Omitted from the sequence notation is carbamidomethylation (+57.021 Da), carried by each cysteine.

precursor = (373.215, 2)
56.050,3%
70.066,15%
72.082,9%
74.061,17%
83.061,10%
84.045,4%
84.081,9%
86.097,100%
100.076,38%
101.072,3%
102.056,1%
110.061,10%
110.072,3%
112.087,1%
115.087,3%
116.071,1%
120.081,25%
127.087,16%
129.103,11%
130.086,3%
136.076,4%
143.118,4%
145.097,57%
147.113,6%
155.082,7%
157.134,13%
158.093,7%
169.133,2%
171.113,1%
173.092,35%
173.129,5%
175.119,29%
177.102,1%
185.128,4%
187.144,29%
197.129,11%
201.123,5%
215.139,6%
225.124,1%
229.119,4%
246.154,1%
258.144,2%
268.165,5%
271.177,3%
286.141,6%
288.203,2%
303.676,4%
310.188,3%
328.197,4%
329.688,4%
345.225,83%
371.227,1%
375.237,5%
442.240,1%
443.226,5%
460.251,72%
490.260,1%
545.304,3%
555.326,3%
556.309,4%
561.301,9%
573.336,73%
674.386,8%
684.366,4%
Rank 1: ATLDGLR (99%)
Theoretical neutral mass: 744.4130 Da; Cleavages seen: 6 of 6; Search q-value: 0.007; Measured neutral mass: 744.415 Da; Order not shown by the fragments: none
Ion assignments:
74.061	imm T
86.097	imm L/I
112.087	imm R-NH3
143.118	int. GL-CO
145.097	a2
155.082	b2-H2O
158.093	y1-NH3
171.113	int. GL
173.092	b2
175.119	y1
187.144	int. TL-CO
197.129	int. TL-H2O
201.123	int. LD-CO
215.139	int. TL
229.119	int. LD
268.165	b3-H2O
271.177	y2-NH3
286.141	int. LDG
288.203	y2
328.197	y3-NH3
345.225	y3
442.240	y4-H2O
443.226	y4-NH3
460.251	y4
555.326	y5-H2O
556.309	y5-NH3
573.336	y5
674.386	y6

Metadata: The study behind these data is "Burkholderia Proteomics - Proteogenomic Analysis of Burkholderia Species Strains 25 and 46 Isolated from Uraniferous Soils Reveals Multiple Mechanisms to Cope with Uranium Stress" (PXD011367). Organism(s): Burkholderia sp. H5.7(2011). Sample details: strain: SRS-46; genome: SAMN08567954; material: cells; treatment: untreated (no uranium); dose: 0 µM uranium; time: 1 day; medium: 4 M medium with 0.04% yeast extract. The proteins had been digested by trypsin. The instrument was Q Exactive.